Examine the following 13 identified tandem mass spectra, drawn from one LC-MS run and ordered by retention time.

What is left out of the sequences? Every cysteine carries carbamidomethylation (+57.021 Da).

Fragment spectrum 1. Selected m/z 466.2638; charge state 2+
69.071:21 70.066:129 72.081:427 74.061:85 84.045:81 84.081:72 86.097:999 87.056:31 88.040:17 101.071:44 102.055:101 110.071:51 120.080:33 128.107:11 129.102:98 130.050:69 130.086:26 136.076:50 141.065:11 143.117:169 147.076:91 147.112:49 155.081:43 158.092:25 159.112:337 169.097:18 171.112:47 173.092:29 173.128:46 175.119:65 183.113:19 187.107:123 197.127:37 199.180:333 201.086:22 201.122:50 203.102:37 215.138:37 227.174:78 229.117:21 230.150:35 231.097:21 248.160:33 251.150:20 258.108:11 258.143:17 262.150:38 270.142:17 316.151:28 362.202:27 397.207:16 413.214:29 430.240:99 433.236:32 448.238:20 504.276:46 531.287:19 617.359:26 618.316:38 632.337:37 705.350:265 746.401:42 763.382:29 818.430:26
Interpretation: LLSSTPASR
Certainty: 0.99
Bond coverage: 7 of 8
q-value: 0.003
Peak assignments: 70.066 [imm. P]; 74.061 [imm. T]; 86.097 [imm. L/I]; 158.092 [y1-NH3]; 169.097 [int PA]; 173.128 [int LS-CO]; 175.119 [y1]; 183.113 [int LS-H2O]; 199.180 [a2]; 201.122 [int LS]; 227.174 [b2]; 262.150 [y2]; 270.142 [int TPA]; 413.214 [y4-NH3]; 430.240 [y4]; 531.287 [y5]; 618.316 [y6]; 705.350 [y7]; 818.430 [y8]
Likely also present: SVELAANTK (2+), giving 147.112 [y1]; 187.107 [b2]; 248.160 [y2]; 316.151 [b3]; 362.202 [y3]; 433.236 [y4]; 504.276 [y5]; 617.359 [y6]; 746.401 [y7]

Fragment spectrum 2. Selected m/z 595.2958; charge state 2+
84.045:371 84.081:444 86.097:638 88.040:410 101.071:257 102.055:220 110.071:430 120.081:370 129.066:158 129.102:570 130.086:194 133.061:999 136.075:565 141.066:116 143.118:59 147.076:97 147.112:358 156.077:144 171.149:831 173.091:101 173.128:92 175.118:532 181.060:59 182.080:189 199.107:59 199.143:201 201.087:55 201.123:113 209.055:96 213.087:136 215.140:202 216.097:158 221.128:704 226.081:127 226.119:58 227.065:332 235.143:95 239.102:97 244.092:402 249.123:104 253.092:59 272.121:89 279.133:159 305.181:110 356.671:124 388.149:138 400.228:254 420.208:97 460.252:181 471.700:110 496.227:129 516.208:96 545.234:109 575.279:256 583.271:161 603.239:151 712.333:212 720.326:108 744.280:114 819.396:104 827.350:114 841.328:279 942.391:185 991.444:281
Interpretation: VVGDVHYDSAK
Certainty: 0.99
Bond coverage: 7 of 10
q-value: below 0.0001
Peak assignments: 84.081 [imm. K-NH3]; 88.040 [imm. D]; 110.071 [imm. H]; 129.102 [y1-H2O]; 130.086 [y1-NH3]; 136.075 [imm. Y]; 147.112 [y1]; 171.149 [a2]; 199.143 [b2]; 201.123 [y2-NH3]; 272.121 [int VGD]; 305.181 [y3]; 420.208 [y4]; 496.227 [y9^2]; 583.271 [y5]; 720.326 [y6]; 819.396 [y7]; 991.444 [y9]

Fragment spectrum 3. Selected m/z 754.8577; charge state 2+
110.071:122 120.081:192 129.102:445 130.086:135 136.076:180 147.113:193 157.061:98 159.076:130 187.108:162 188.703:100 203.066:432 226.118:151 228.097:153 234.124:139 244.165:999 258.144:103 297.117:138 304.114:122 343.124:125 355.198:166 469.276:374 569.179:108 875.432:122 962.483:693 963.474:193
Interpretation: SDTGSVSSSSEIQPK
Certainty: 0.90
Bond coverage: 6 of 14
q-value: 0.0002
Peak assignments: 129.102 [y1-H2O]; 130.086 [y1-NH3]; 147.113 [y1]; 159.076 [int TG]; 187.108 [int SV]; 203.066 [b2]; 226.118 [int QP]; 244.165 [y2]; 304.114 [b3]; 343.124 [b4-H2O]; 355.198 [y3-NH3]; 875.432 [y8]; 962.483 [y9]

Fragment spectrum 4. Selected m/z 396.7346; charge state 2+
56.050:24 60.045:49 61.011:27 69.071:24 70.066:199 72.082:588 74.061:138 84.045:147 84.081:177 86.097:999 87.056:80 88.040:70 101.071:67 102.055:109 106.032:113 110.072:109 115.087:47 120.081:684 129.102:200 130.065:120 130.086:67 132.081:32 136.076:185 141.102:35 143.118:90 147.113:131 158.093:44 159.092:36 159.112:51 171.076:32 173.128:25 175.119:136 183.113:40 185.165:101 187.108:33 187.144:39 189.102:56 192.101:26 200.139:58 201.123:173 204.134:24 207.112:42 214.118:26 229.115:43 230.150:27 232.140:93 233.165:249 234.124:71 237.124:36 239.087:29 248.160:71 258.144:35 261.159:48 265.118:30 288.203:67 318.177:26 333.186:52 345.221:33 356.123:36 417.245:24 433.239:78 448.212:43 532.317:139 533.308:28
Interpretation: FIVGGATK
Certainty: 0.95
Bond coverage: 5 of 7
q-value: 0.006
Peak assignments: 72.082 [imm. V]; 74.061 [imm. T]; 84.081 [imm. K-NH3]; 86.097 [imm. L/I]; 120.081 [imm. F]; 129.102 [y1-H2O]; 130.086 [y1-NH3]; 147.113 [y1]; 214.118 [int VGG]; 230.150 [y2-H2O]; 233.165 [a2]; 248.160 [y2]; 258.144 [y6-NH3^2]; 261.159 [b2]; 417.245 [b4]; 433.239 [y5]

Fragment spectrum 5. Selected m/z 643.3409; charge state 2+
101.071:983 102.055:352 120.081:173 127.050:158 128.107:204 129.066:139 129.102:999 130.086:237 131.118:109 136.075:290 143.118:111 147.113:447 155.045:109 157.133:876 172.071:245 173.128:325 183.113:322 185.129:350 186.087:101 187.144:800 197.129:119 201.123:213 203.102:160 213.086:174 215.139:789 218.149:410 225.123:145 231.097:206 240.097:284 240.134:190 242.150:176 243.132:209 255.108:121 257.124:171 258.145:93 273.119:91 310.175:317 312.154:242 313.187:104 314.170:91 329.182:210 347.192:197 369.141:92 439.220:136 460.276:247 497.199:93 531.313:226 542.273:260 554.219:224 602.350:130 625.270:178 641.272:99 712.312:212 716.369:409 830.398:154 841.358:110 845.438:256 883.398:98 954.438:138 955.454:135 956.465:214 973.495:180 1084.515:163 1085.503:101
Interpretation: ALQQENAALEAK
Certainty: 0.99
Bond coverage: 9 of 11
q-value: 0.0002
Peak assignments: 101.071 [imm. Q]; 102.055 [imm. E]; 129.102 [y1-H2O]; 130.086 [y1-NH3]; 147.113 [y1]; 157.133 [a2]; 185.129 [b2]; 201.123 [y2-NH3]; 218.149 [y2]; 257.124 [int NAA]; 313.187 [b3]; 314.170 [int ALE]; 329.182 [y3-H2O]; 347.192 [y3]; 460.276 [y4]; 531.313 [y5]; 542.273 [y10-H2O^2]; 602.350 [y6]; 845.438 [y8]; 956.465 [y9-NH3]; 973.495 [y9]; 1084.515 [y10-NH3]
Likely also present: VTELESGEEYK (2+), giving 310.175 [y2]; 439.220 [y3]; 712.312 [y6]; 841.358 [y7]; 954.438 [y8]

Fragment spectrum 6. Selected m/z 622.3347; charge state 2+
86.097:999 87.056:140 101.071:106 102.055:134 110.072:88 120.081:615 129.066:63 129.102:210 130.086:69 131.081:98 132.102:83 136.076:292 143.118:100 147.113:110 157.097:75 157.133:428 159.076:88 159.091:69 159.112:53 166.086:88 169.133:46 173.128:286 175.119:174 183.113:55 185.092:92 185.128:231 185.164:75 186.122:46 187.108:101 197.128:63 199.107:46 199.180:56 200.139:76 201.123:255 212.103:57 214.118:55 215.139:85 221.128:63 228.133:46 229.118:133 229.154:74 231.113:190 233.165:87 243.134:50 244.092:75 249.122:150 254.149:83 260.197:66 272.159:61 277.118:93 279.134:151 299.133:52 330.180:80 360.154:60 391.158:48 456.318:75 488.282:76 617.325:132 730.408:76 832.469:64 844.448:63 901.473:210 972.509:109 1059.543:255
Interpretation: ALSAGNLEEAIR
Certainty: 0.99
Bond coverage: 8 of 11
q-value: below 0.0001
Peak assignments: 86.097 [imm. L/I]; 87.056 [imm. N]; 102.055 [imm. E]; 157.133 [a2]; 175.119 [y1]; 185.128 [b2]; 254.149 [b3-H2O]; 272.159 [b3]; 488.282 [y4]; 617.325 [y5]; 730.408 [y6]; 844.448 [y7]; 901.473 [y8]; 972.509 [y9]; 1059.543 [y10]

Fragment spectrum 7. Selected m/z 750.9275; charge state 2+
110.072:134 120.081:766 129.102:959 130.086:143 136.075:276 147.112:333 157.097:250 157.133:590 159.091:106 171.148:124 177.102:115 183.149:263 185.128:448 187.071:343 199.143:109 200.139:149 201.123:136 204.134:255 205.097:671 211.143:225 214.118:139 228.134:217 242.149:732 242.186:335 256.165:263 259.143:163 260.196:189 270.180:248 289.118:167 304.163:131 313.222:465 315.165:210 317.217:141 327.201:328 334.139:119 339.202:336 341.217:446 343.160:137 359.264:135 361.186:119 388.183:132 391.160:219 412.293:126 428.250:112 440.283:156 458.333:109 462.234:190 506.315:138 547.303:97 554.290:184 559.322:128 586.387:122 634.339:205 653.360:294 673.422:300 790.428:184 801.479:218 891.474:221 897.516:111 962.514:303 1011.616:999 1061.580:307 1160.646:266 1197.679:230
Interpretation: FGVGEPLQSGAVVIK
Certainty: 0.99
Bond coverage: 11 of 14
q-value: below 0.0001
Peak assignments: 120.081 [imm. F]; 129.102 [y1-H2O]; 130.086 [y1-NH3]; 147.112 [y1]; 177.102 [a2]; 205.097 [b2]; 214.118 [int GVG]; 228.134 [int GAV]; 242.186 [y2-H2O]; 260.196 [y2]; 270.180 [int AVV]; 304.163 [b3]; 315.165 [int SGAV]; 327.201 [int GAVV]; 339.202 [int PLQ]; 343.160 [int GVGE]; 359.264 [y3]; 361.186 [b4]; 458.333 [y4]; 506.315 [y10^2]; 554.290 [int PLQSGA]; 586.387 [y6]; 673.422 [y7]; 801.479 [y8]; 1011.616 [y10]; 1197.679 [y12]
Likely also present: AIGVVVATGVSTEIGK (2+), giving 185.128 [b2]; 204.134 [y2]; 242.149 [b3]; 317.217 [y3]; 341.217 [b4]; 440.283 [b5]; 547.303 [y5]; 634.339 [y6]; 790.428 [y8]; 891.474 [y9]; 962.514 [y10]; 1061.580 [y11]; 1160.646 [y12]

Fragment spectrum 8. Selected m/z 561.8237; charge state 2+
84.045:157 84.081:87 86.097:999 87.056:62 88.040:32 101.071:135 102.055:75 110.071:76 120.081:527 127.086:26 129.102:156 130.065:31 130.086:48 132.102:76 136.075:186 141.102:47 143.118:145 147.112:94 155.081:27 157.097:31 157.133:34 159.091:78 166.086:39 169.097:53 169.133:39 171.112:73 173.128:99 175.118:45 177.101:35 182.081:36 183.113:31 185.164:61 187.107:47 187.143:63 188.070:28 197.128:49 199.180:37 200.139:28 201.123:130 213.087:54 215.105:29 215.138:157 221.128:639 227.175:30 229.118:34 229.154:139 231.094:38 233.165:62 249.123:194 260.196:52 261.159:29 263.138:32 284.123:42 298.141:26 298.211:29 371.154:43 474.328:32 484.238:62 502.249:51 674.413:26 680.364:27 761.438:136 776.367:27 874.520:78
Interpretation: TFISAETLIK
Certainty: 0.99
Bond coverage: 6 of 9
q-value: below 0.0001
Peak assignments: 84.045 [imm. E-H2O]; 84.081 [imm. K-NH3]; 86.097 [imm. L/I]; 102.055 [imm. E]; 120.081 [imm. F]; 129.102 [y1-H2O]; 130.086 [y1-NH3]; 147.112 [y1]; 173.128 [int IS-CO]; 183.113 [int IS-H2O]; 187.143 [int TL-CO]; 197.128 [int TL-H2O]; 199.180 [int LI-CO]; 201.123 [int IS]; 215.138 [int TL]; 221.128 [a2]; 227.175 [int LI]; 233.165 [int FI-CO]; 249.123 [b2]; 260.196 [y2]; 261.159 [int FI]; 474.328 [y4]; 674.413 [y6]; 761.438 [y7]; 874.520 [y8]

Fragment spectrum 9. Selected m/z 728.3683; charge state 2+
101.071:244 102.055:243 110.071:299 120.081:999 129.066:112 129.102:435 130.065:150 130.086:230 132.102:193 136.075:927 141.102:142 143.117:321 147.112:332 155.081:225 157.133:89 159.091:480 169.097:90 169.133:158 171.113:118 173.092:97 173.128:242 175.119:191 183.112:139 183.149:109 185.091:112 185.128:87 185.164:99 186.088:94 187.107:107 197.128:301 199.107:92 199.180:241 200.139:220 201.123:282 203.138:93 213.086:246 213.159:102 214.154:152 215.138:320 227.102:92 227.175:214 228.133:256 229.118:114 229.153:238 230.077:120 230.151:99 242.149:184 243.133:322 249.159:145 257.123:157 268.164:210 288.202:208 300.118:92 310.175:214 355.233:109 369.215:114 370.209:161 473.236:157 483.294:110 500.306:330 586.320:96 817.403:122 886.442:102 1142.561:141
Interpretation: INDNLNWIYYK
Certainty: 0.90
Bond coverage: 6 of 10
Peak assignments: 129.102 [y1-H2O]; 130.086 [y1-NH3]; 136.075 [imm. Y]; 147.112 [y1]; 159.091 [imm. W]; 200.139 [a2]; 228.133 [b2]; 310.175 [y2]; 473.236 [y3]; 586.320 [y4]; 886.442 [y6]

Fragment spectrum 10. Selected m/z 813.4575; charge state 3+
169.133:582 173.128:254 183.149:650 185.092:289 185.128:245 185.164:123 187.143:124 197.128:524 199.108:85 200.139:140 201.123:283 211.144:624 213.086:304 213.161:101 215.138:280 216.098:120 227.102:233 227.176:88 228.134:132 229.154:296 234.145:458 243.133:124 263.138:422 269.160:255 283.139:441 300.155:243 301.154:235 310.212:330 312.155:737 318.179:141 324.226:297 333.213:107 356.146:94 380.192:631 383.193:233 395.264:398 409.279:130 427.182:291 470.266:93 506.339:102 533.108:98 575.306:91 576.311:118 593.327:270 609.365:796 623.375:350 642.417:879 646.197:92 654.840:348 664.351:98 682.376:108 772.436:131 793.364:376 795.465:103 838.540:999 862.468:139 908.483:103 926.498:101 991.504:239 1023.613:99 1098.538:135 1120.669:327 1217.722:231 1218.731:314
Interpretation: ASEPLLALDPVDPPGQPVPVLVSK
Certainty: 0.90
Bond coverage: 9 of 23
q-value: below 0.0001
Peak assignments: 215.138 [y4-NH3^2]; 234.145 [y2]; 283.139 [int PGQ]; 300.155 [int ALD]; 310.212 [int PVL]; 312.155 [int DPV]; 324.226 [int PLL]; 333.213 [y3]; 380.192 [int PPGQ]; 395.264 [int PLLA]; 409.279 [int VPVL]; 427.182 [int DPVD]; 576.311 [int PPGQPV]; 593.327 [b6-H2O]; 609.365 [y12^2]; 623.375 [int PLLALD]; 642.417 [y6]; 682.376 [b7]; 795.465 [b8]; 838.540 [y8]; 1023.613 [y10]; 1120.669 [y11]; 1217.722 [y12]; 1218.731 [y12+i]

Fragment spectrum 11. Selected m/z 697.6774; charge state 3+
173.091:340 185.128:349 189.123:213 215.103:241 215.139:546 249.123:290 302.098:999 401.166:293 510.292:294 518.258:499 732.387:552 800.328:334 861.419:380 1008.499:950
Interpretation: AEDNADALALVFETLNQEK
Certainty: 0.90
Bond coverage: 5 of 18
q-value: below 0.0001
Peak assignments: 173.091 [a2]; 185.128 [int AL]; 215.139 [int TL]; 518.258 [y4]; 732.387 [y6]; 800.328 [b8]; 861.419 [y7]; 1008.499 [y8]

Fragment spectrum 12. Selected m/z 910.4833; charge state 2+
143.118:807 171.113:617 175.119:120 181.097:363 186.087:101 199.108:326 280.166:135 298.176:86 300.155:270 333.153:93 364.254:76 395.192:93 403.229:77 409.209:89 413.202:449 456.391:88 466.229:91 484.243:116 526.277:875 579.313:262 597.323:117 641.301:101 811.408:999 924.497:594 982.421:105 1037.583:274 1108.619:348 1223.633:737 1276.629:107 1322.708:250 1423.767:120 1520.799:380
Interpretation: GLEPTVDALIGIDGFFR
Certainty: 0.99
Bond coverage: 12 of 16
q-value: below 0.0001
Peak assignments: 143.118 [a2]; 171.113 [b2]; 175.119 [y1]; 181.097 [int PT-H2O]; 199.108 [int PT]; 280.166 [int PTV-H2O]; 298.176 [int PTV]; 300.155 [b3]; 413.202 [int PTVD]; 484.243 [int PTVDA]; 526.277 [y4]; 579.313 [b6-H2O]; 597.323 [b6]; 641.301 [y5]; 811.408 [y7]; 924.497 [y8]; 1037.583 [y9]; 1108.619 [y10]; 1223.633 [y11]; 1322.708 [y12]; 1423.767 [y13]; 1520.799 [y14]

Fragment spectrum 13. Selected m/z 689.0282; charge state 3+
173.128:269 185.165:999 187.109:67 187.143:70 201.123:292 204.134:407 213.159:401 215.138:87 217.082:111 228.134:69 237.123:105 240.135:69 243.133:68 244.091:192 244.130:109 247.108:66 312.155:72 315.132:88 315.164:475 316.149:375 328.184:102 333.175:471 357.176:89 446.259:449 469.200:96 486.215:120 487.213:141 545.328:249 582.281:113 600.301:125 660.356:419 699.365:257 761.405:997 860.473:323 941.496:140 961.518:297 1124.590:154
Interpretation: VISGVQDLEYTVTDVIEGK
Certainty: 0.99
Bond coverage: 11 of 18
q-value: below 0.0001
Peak assignments: 173.128 [int IS-CO]; 185.165 [a2]; 187.109 [y2-NH3]; 201.123 [int IS]; 204.134 [y2]; 213.159 [b2]; 215.138 [int LE-CO]; 217.082 [int TD]; 228.134 [int VQ]; 243.133 [int LE]; 244.091 [int QD]; 244.130 [int SGV]; 315.164 [y3-H2O]; 316.149 [y3-NH3]; 328.184 [int DVI]; 333.175 [y3]; 357.176 [int QDL]; 446.259 [y4]; 545.328 [y5]; 660.356 [y6]; 699.365 [b7]; 761.405 [y7]; 860.473 [y8]; 941.496 [b9]; 961.518 [y9]; 1124.590 [y10]

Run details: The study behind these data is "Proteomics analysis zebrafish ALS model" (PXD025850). Organism of origin: Danio rerio. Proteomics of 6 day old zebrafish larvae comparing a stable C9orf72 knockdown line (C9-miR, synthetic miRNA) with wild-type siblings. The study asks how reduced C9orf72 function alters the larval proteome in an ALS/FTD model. Protease for the digest: trypsin. Tandem mass spectra were obtained on Q Exactive.